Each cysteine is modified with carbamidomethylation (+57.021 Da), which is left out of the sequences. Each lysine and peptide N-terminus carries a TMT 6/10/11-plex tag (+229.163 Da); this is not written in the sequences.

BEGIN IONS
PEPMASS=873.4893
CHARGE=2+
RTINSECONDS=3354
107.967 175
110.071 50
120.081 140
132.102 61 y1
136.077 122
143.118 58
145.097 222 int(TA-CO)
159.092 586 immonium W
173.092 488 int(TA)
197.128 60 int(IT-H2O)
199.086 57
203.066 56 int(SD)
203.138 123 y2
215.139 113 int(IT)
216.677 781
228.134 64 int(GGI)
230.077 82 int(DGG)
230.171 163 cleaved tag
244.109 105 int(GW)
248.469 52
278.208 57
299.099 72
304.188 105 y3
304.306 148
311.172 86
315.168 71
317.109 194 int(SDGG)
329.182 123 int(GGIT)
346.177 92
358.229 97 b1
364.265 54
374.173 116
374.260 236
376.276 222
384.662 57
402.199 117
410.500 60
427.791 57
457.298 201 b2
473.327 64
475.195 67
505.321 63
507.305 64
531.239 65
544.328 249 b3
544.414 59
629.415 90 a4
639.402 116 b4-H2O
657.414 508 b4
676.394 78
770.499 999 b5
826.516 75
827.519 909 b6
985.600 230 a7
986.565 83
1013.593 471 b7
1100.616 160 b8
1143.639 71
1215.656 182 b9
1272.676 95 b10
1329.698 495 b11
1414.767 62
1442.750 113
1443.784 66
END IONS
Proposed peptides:
#1 QVSLLGWSDGGITAL (prob. 0.99)
Elemental formula: C76[13C]4H129N18[15N]O24
Source protein: Biphenyl hydrolase like (Bphl, F7FBS0)
Species: Rattus norvegicus

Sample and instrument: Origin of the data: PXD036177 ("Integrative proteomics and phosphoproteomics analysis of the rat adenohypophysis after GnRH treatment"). Sampled organism(s): Rattus norvegicus. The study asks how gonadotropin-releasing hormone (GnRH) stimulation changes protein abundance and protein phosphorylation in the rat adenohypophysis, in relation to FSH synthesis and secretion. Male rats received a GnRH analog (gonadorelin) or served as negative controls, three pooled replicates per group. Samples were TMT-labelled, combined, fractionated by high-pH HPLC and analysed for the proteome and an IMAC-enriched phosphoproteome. Proteins were proteolysed with trypsin. Spectra were acquired by HCD fragmentation; the instrument was Q Exactive HF.